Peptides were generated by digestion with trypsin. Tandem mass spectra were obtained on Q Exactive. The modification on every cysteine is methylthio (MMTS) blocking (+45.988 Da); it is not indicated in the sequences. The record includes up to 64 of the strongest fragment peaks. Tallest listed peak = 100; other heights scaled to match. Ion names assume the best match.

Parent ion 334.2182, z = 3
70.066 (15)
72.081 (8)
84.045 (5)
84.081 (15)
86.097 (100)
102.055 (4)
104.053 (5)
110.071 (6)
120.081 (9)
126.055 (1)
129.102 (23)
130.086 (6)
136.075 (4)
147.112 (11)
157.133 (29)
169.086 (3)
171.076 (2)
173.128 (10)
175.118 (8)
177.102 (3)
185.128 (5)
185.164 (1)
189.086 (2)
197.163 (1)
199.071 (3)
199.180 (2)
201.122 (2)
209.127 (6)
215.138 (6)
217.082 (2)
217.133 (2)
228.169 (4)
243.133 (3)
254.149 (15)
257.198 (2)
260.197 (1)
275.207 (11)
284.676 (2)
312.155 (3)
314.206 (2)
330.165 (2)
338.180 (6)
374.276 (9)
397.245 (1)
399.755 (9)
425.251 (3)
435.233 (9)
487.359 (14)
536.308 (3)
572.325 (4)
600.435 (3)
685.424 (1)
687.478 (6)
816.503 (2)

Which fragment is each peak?
y1 = 147.112; y2 = 275.207; y3 = 374.276; y4 = 487.359; y6 = 687.478; b2 = 185.128; y1-18 = 129.102; y1-17 = 130.086; y2-18 = 257.198; y7-18^2 = 399.755; a2 = 157.133; internal SI-28 = 173.128; internal ES-28 = 189.086; internal ES-18 = 199.071; internal SI = 201.122; internal LE-28 = 215.138; internal ES = 217.082; internal VK = 228.169; internal LE = 243.133; internal LES-18 = 312.155; internal SIL = 314.206; internal LES = 330.165; immonium V = 72.081; immonium E-18 = 84.045; immonium K-17 = 84.081; immonium L/I = 86.097; immonium E = 102.055

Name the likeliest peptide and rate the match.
{"ALESILVKK": "99%"}

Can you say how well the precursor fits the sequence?
Theory gives m/z 334.2182; the error is then -0.1 ppm.

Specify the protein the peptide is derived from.
V-type proton ATPase subunit H (VMA13, P41807), residues 46 to 54.

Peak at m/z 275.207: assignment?
Peak at m/z 275.207, assigned y2: the last 2 residues (KK), charge 1+.